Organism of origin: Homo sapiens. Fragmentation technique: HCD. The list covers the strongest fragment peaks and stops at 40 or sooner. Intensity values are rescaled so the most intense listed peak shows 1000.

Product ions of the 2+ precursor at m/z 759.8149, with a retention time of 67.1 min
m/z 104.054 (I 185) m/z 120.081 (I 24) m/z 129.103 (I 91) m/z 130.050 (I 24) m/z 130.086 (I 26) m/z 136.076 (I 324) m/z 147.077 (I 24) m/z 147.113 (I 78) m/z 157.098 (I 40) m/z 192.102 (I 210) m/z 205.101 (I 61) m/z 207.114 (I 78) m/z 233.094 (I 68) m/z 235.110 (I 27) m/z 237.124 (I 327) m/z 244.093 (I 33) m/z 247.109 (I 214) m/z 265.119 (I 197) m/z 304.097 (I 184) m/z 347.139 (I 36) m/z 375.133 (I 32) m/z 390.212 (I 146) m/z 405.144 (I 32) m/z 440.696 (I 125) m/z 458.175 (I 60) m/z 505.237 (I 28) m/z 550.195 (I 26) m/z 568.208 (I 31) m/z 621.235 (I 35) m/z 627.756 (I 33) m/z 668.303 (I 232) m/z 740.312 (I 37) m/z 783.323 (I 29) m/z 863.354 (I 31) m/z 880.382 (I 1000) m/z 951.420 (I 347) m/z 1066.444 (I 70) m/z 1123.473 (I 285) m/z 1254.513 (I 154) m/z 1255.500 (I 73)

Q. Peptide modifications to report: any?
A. Nope.

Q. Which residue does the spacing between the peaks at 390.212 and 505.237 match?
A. The residue matching the gap of 115.025 is aspartate (D), residue mass 115.027.

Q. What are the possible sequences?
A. {"YTMGDAPDYDRSQ": "confident"}

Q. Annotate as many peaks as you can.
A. 880.382 [y7], 951.420 [y8], 237.124 [a2], 136.076 [Y immonium], 1123.473 [y10], 668.303 [y5], 247.109 [b2-H2O], 265.119 [b2], 104.054 [M immonium], 304.097 [internal MGD], 1254.513 [y11], 390.212 [y3], 440.696 [y7 2+], 1066.444 [y9], 233.094 [internal TM], 205.101 [internal TM-CO], 621.235 [b6-H2O], 627.756 [y11 2+], 244.093 [internal GDA], 405.144 [internal TMGD], 375.133 [internal MGDA], 863.354 [y7-NH3], 568.208 [b5], 783.323 [y6], 505.237 [y4], 550.195 [b5-H2O], 147.077 [y1], 130.050 [y1-NH3]

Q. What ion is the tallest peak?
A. Identity of m/z 880.382: y7 - the last 7 residues (PDYDRSQ), charge 1+.